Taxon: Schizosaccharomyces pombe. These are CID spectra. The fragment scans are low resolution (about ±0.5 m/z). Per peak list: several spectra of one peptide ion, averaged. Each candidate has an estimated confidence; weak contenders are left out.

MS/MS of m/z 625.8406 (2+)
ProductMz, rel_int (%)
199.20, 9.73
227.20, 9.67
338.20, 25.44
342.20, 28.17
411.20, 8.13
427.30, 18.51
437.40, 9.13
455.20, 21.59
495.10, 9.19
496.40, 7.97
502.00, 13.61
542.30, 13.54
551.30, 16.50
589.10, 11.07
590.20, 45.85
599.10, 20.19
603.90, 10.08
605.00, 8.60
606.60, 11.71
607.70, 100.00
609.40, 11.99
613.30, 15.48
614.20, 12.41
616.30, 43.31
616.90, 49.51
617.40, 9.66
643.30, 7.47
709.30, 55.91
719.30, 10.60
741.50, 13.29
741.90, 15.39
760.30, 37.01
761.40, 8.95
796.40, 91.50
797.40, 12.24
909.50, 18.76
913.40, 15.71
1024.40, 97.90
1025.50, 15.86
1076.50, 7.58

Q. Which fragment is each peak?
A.
ion	m/z
a2+	199.20
b2+	227.20
y2+	338.20
b3+	342.20
a4+	427.30
b4-H2O+ or y3+	437.40
b4+ or y8++	455.20
b5+	542.30
y4+	551.30
parent-H2O++	616.90
b6+	643.30
y6+	709.30
y7+	796.40
y8+	909.50
b9+	913.40
y9+	1024.40
y9+ isotope	1025.50
b10+	1076.50

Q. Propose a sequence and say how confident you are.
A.
1. LIDLSTGNVYR [high, 99%]

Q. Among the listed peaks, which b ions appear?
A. b2, b3, b5, b6, b9 and b10.

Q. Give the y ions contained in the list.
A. y2, y4, y6, y7, y8 and y9.